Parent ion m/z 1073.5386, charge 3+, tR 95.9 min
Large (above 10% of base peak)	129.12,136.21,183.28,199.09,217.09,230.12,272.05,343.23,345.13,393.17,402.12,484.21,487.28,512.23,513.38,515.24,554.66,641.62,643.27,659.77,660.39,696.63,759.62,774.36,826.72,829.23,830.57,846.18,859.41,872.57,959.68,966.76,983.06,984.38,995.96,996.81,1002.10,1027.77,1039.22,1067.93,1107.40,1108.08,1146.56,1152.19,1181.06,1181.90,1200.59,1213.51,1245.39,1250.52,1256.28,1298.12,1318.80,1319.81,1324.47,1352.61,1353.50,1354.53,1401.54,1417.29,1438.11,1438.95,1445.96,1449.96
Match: SEQGLGSAEGLISSLQDSQERLQSELDLTK (prob. 90%)
Formula: C133H224N38O54; Calculated mass: 3217.5950 Da; Bonds covered: 10 of 29; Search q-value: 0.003; Organism: Mus musculus; Measured neutral mass: 3217.594 Da; Residues the ladder does not order: S1-E2, S7-A8, S14-K30
Fragment ions: y1-H2O at 129.12, b2-H2O at 199.09, b2 at 217.09, y2-H2O at 230.12, y3-H2O at 343.23, b3 at 345.13, b4 at 402.12, a5 at 487.28, b5 at 515.24, y22+++ at 830.57, b9 at 859.41, y17++ at 995.96, y18++ at 1039.22, p-H2O+++ at 1067.93, y20++ at 1152.19, y21++ at 1181.06, y22++ at 1245.39, y24++ at 1324.47, y25++ at 1352.61, y27++ at 1438.11

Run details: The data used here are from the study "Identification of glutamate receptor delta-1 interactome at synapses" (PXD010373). Biological source: Mus musculus. The study maps proteins that bind the glutamate receptor delta-1 (GluD1) at developing synapses, to explain how it organises inhibitory synapses. GluD1 was immunoprecipitated from synaptic membrane fractions of postnatal day 15 mouse brains in three independent replicates, each compared with a control pull-down using total rabbit IgG. Recorded for this sample: strain: Swiss; material: brain synaptic membrane fraction; time: postnatal day 15; extract: immunoprecipitation, on-bead tryptic digest. The sample was digested using trypsin. These are HCD spectra acquired on Orbitrap Fusion Lumos. Fragment m/z values are accurate only to about 0.5.